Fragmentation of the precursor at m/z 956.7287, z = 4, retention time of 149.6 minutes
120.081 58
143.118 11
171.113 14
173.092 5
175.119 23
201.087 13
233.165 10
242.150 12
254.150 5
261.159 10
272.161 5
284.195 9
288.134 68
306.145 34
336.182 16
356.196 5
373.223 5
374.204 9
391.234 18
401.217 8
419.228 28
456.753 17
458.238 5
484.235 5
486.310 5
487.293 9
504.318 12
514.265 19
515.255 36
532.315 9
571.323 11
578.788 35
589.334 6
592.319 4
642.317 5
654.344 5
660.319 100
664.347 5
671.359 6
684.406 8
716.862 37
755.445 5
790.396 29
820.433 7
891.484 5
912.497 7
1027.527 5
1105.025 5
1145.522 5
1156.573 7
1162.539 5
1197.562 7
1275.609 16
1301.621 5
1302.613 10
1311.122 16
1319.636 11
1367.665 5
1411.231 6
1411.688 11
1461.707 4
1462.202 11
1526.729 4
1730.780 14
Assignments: 120.081 [immonium F], 143.118 [LG-CO internal], 171.113 [LG internal], 173.092 [AE-CO internal], 175.119 [y1], 201.087 [AE internal], 233.165 [FL-CO internal], 242.150 [QI internal], 254.150 [SLA-H2O internal], 261.159 [FL internal], 272.161 [SLA internal], 284.195 [LLG internal], 288.134 [b3-H2O], 306.145 [b3], 336.182 [y5++], 391.234 [a4], 401.217 [b4-H2O], 419.228 [b4], 456.753 [y7++], 504.318 [a5], 514.265 [y8++], 515.255 [y4], 532.315 [b5], 571.323 [b6-H2O], 578.788 [y9++], 589.334 [b6], 660.319 [y10++], 671.359 [y5], 684.406 [b7-H2O], 716.862 [y11++], 755.445 [b8-H2O], 790.396 [y12++], 912.497 [y7], 1027.527 [y8], 1105.025 [y17++], 1156.573 [y9], 1197.562 [y19++], 1275.609 [y21++], 1301.621 [y10-H2O], 1302.613 [y10-NH3], 1311.122 [y22++], 1319.636 [y10], 1367.665 [y23++], 1461.707 [y25++], 1462.202 [y25++ M+1], 1730.780 [y13]
Interpretation: GTFLLGLAETSLAGVANHLLDC(+47.98)FIYEDQIRPQDR
Confidence: strong, 90%
Modified residues: trioxidation on C22
Chemical formula: C168H263N45O55S
Precursor error: -0.8 ppm
Bond coverage: 20 of 33
From protein: Band 3 anion transport protein (Slc4a1, P04919)
Organism: Mus musculus
Neutral mass: 3822.886 Da

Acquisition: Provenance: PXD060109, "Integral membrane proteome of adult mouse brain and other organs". The sample was obtained from Mus musculus. Experimental condition: genotype: wild type; material: lung; extract: integral membrane fraction (carbonate-extracted); time: adult. The protease used was trypsin.